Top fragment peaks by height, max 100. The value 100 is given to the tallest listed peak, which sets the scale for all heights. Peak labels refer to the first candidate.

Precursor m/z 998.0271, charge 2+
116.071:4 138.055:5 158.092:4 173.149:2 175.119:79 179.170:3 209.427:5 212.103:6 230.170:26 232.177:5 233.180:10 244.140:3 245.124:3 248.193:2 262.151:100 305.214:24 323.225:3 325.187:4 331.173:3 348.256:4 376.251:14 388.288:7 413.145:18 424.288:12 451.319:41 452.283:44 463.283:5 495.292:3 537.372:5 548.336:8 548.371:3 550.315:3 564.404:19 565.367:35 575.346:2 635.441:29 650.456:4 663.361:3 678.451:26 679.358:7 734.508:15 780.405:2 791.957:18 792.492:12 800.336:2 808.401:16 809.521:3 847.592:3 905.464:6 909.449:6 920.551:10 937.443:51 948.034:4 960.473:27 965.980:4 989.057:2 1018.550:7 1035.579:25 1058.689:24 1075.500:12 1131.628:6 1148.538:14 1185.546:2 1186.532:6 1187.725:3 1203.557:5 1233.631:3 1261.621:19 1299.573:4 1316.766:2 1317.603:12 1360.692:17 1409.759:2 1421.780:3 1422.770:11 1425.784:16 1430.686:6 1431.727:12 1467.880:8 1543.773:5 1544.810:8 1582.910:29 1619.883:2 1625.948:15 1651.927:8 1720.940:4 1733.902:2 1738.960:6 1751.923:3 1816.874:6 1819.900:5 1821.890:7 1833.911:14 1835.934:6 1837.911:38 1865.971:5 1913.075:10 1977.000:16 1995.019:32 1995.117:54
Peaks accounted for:
| m/z | ion |
|---|---|
| 175.12 | y1 |
| 262.15 | y2 |
| 413.15 | y3 |
| 960.47 | y5 |
| 1075.50 | y6 |
| 1203.56 | y7 |
| 1317.60 | y8 |
| 1430.69 | y9 |
| 1543.77 | y10 |
| 452.28 | b1 |
| 565.37 | b2 |
| 678.45 | b3 |
| 792.49 | b4 |
| 920.55 | b5 |
| 1035.58 | b6 |
| 1467.88 | b7 |
| 1582.91 | b8 |
| 791.96 | b8++ |
| 1733.90 | b9 |
| 158.09 | y1-NH3 |
| 244.14 | y2-H2O |
| 245.12 | y2-NH3 |
| 1185.55 | y7-H2O |
| 1186.53 | y7-NH3 |
| 1018.55 | b6-NH3 |
| 424.29 | a1 |
| 537.37 | a2 |
| 650.46 | a3 |
| 548.34 | int DK[TMTpro] |
| 663.36 | int DK[TMTpro]D |
| 305.21 | whole tag |
Putative peptide: [TMTpro]-FLLNQDK[TMTpro]DC[Trioxidation]SR (very likely, 90%)
Mods: a TMTpro tag on the N-terminus, a TMTpro tag on K7 and trioxidation on C9
Chemical formula: C72[13C]14H141N19[15N]4O28S
Error: +0.4 ppm
Share of listed intensity explained: 44%

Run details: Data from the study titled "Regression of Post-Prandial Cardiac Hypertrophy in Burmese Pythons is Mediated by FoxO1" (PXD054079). Organism: Python bivittatus. Sample details: material: heart ventricle tissue; mixed: pooled feeding timepoints (TMT multiplex). Proteolysis was carried out with trypsin. These spectra were measured on Q Exactive HF-X. The software merged each recognised isotope cluster into one peak at charge 1.